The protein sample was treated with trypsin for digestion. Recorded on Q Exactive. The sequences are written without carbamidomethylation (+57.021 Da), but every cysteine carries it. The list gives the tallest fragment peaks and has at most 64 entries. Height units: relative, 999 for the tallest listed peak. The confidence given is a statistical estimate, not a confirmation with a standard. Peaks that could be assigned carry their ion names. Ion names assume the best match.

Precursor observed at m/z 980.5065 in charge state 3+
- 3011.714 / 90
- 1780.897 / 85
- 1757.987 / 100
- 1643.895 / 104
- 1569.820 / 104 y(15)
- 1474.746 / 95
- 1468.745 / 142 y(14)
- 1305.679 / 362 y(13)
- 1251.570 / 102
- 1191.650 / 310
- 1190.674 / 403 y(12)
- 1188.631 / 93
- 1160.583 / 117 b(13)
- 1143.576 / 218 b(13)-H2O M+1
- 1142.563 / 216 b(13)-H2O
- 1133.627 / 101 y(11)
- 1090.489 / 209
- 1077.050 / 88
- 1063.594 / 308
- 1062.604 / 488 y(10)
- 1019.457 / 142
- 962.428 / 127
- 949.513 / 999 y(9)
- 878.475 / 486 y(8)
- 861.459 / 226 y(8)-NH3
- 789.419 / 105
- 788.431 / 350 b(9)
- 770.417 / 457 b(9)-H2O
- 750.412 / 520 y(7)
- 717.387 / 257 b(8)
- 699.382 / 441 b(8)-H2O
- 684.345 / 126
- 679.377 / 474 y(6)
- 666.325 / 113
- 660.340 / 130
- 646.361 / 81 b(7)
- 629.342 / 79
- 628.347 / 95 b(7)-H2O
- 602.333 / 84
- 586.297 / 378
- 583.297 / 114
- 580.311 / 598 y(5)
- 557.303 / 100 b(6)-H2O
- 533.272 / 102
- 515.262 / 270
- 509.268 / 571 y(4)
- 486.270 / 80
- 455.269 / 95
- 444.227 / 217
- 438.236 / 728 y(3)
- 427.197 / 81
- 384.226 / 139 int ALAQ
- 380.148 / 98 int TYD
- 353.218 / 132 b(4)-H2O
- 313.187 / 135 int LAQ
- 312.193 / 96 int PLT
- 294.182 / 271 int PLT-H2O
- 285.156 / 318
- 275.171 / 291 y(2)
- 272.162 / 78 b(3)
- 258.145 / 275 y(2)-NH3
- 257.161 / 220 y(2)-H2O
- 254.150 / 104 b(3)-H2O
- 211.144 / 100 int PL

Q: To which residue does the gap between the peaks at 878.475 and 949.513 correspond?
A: Gap: 71.038 | Match: alanine (A) | Residue mass: 71.037

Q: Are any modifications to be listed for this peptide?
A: Nope.

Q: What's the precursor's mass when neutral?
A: That works out to 2938.498 Da: (m/z − 1.00728) × 3.

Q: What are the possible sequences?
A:
#1 LASVGFAAAPMGSPLTYDGALAQAVAAYQK (near certain, 99%)